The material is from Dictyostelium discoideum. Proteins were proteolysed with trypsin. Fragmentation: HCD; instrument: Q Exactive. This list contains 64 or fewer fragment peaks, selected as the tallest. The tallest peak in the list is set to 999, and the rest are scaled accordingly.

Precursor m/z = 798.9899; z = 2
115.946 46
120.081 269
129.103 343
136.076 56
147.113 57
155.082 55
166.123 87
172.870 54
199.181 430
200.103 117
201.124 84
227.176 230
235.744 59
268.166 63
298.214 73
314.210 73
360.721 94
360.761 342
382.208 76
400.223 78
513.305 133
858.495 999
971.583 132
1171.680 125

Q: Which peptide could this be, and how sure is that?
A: IIAQSLIPGILTTEK, almost certain

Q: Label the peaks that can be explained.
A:
129.103	y1-H2O
147.113	y1
155.082	internal PG
199.181	a2
200.103	internal AQ
201.124	internal SL
227.176	b2
268.166	internal IPG
298.214	b3
314.210	internal SLI
400.223	internal IAQS
513.305	b5
858.495	y8
971.583	y9

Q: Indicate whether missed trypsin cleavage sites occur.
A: None.